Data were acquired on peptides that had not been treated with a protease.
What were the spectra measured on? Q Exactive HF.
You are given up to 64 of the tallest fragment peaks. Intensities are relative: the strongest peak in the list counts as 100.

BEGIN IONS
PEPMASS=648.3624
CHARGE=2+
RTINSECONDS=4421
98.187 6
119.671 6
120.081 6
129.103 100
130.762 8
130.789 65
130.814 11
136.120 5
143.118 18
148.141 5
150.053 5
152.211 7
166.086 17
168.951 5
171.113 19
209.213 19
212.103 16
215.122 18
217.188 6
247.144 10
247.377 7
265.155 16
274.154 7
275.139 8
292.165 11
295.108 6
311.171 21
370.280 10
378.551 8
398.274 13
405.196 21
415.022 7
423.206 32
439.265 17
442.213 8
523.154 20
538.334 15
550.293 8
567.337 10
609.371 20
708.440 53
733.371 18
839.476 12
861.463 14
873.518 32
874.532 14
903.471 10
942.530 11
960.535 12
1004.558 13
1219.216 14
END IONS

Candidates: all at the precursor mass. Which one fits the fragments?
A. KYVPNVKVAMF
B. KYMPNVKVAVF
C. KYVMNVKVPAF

Option B: KYMPNVKVAVF.

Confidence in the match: 0.99
Marked peaks: y1 at 166.086 | y2 at 265.155 | y8 at 873.518 | y9 at 1004.558 | b2 at 292.165 | b3 at 423.206 | b6 at 733.371 | b7 at 861.463 | b8 at 960.535 | y2-H2O at 247.144 | b2-H2O at 274.154 | b2-NH3 at 275.139 | b3-H2O at 405.196 | b8-H2O at 942.530 | internal PNV at 311.171 | internal VKVA at 398.274 | internal PNVK at 439.265 | internal MPNV at 442.213 | internal PNVKV at 538.334 | internal PNVKVA at 609.371 | F immonium at 120.081